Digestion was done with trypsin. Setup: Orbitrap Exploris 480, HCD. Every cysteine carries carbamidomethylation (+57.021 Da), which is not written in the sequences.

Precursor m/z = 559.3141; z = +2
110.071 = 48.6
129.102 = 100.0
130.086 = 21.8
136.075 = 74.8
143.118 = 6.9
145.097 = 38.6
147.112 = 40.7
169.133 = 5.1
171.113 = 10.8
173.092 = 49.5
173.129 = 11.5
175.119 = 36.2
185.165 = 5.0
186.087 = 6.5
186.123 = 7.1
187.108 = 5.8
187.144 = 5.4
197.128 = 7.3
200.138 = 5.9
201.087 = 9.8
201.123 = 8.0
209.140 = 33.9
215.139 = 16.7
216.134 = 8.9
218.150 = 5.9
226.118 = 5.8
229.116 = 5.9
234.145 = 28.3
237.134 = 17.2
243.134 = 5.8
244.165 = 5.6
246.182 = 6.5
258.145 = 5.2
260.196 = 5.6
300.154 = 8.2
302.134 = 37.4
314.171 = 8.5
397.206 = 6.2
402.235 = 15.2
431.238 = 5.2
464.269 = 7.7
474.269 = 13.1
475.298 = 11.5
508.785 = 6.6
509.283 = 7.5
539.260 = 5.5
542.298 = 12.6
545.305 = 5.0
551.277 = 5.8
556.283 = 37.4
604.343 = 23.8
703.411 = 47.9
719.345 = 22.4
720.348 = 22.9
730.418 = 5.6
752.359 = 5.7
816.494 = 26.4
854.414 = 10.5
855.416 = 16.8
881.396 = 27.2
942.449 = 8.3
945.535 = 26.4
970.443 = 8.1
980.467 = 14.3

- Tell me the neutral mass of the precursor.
  1116.614 Da; that is (m/z − 1.00728) times 2.

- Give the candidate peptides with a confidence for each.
  TAEIVETAKR (0.99)

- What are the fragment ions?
  y1 175.119
y4 475.298
y5 604.343
y6 703.411
y7 816.494
y8 945.535
y9 2+ 508.785
b2 173.092
b3 302.134
y8-H2O 2+ 464.269
b4-H2O 397.206
a2 145.097
int AEI 314.171
y9 2+ M+1 509.283

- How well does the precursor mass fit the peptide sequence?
  Error -0.2 ppm vs. calculated m/z 559.3142.

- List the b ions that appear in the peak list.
  b2 and b3.

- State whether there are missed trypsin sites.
  1 skipped, after K9.